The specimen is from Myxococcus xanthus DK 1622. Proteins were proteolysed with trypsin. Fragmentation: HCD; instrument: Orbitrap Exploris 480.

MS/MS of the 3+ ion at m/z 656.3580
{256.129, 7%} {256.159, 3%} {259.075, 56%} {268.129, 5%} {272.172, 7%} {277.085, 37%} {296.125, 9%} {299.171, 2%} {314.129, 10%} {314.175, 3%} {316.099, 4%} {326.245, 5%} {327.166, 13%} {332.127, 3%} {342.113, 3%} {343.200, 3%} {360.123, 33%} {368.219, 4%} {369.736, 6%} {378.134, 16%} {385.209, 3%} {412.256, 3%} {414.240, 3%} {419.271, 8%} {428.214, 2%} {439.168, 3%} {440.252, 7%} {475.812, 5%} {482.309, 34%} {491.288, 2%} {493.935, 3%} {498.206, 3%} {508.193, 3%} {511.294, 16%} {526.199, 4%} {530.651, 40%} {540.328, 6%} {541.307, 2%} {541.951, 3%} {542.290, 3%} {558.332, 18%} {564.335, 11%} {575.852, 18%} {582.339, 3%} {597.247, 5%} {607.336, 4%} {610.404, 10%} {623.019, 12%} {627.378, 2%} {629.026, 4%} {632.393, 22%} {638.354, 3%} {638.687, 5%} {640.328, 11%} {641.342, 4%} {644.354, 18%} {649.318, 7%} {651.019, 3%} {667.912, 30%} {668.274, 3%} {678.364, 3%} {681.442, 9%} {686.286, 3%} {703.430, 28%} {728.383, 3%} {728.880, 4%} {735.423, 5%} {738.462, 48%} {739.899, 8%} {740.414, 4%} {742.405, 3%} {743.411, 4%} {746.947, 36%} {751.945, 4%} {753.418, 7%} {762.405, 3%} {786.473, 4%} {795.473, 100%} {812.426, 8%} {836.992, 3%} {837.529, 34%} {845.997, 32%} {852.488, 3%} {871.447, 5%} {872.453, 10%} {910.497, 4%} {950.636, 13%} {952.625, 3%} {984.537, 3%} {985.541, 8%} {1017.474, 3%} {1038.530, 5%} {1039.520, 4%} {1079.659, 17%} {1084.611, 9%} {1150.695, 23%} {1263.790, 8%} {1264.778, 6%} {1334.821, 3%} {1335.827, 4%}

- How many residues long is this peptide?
  The peptide has 19 residues.

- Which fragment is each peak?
  272.172 -> y2 +PR | 482.309 -> y4 +PL | 610.404 -> y5 +K | 681.442 -> y6 +A | 738.462 -> y7 +G | 369.736 -> y7²⁺ | 837.529 -> y8 +V | 419.271 -> y8²⁺ | 475.812 -> y9²⁺ +I | 1079.659 -> y10 +E | 540.328 -> y10²⁺ | 1150.695 -> y11 +A | 575.852 -> y11²⁺ | 1263.790 -> y12 +L | 632.393 -> y12²⁺ | 1334.821 -> y13 +A | 667.912 -> y13²⁺ | 703.430 -> y14²⁺ +A | 746.947 -> y15²⁺ +S | 795.473 -> y16²⁺ +P | 530.651 -> y16³⁺ | 845.997 -> y17²⁺ +T | 564.335 -> y17³⁺ | 277.085 -> b2 +EM[Oxidation] | 378.134 -> b3 +T | 786.473 -> y16-H2O²⁺ | 836.992 -> y17-H2O²⁺ | 259.075 -> b2-H2O | 360.123 -> b3-H2O | 686.286 -> b7-H2O | 256.129 -> internal PSA | 327.166 -> internal PSAA | 343.200 -> internal SAAL | 385.209 -> internal ALAE | 440.252 -> internal PSAAL | 1335.827 -> y13+i

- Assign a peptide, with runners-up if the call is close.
  EM[Oxidation]TPSAALAEIVGAKPLPR
Conf.: 99%
Another precursor seems to contribute: ILVIEDEPIIR [z=2] - 326.245 -> b3 | 742.405 -> y6 | 871.447 -> y7 | 984.537 -> y8